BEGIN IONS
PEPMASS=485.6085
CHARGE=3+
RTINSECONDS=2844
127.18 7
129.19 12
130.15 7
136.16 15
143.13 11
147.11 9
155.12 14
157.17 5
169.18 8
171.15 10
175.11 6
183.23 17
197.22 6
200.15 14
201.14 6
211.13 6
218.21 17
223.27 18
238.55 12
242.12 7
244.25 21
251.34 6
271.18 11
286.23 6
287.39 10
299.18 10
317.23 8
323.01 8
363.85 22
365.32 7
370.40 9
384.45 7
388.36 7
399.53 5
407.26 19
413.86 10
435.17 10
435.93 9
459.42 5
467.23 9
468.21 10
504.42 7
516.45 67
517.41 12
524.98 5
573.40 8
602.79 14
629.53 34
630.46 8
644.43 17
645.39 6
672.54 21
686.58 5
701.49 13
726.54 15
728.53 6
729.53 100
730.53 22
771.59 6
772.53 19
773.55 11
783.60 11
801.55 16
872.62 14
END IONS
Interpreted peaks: 147.11 -> y1+; 218.21 -> y2+; 317.23 -> y3+; 388.36 -> y4+; 459.42 -> y5+; 516.45 -> y6+; 629.53 -> y7+; 726.54 -> y8+; 363.85 -> y8++; 783.60 -> y9+; 524.98 -> y12++; 251.34 -> b2+; 407.26 -> b3+; 504.42 -> b4+; 672.54 -> b6+; 729.53 -> b7+; 365.32 -> b7++; 413.86 -> b8++; 129.19 -> y1-H2O+; 370.40 -> y4-H2O+; 223.27 -> a2+; 573.40 -> a5+; 644.43 -> a6+; 136.16 -> Imm-Y; 517.41 -> y6+ isotope; 630.46 -> y7+ isotope; 730.53 -> b7+ isotope
Rank 1: SYRPPAGPLGAAVAK
Match probability: 0.99
Modified residues: none
Theoretical neutral mass: 1453.8041 Da
Error: -0.3 ppm
From protein: Coenzyme Q-binding protein COQ10 START domain-containing protein (DR_2377, Q9RRV8)
Protein's organism: Deinococcus radiodurans
Specificity: one end was not made by the enzyme

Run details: Protease for the digest: trypsin. Fragmentation by HCD. The fragment scans are low resolution (about ±0.5 m/z).